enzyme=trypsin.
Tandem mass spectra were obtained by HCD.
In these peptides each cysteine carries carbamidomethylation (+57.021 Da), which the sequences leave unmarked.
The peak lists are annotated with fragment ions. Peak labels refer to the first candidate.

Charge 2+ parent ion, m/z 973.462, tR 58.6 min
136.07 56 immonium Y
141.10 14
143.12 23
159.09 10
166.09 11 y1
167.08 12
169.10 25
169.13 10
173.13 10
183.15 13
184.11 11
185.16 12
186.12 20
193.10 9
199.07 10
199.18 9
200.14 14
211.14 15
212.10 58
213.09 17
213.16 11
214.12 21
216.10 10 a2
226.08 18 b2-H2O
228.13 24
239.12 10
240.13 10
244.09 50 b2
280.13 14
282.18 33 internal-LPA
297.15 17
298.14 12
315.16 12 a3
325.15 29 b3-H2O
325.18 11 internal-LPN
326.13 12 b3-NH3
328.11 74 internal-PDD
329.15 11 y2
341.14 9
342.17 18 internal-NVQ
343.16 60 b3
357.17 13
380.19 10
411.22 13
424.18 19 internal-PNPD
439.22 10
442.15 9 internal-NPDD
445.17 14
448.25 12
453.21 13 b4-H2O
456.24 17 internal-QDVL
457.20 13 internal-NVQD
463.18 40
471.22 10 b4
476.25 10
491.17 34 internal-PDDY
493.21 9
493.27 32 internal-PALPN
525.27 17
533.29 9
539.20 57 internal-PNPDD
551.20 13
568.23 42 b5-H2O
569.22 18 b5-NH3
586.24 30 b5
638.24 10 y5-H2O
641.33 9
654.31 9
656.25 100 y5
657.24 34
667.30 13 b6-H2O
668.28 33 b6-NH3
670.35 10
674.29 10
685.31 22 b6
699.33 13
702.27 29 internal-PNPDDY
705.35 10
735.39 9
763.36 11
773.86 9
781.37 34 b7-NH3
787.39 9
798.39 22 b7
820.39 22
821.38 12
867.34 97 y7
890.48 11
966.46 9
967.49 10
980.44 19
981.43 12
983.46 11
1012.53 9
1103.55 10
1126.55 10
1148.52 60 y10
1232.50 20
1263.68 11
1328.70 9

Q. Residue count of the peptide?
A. The peptide has 17 residues.

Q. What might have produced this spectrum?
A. ENVQDVLPALPNPDDYF (prob. 99%)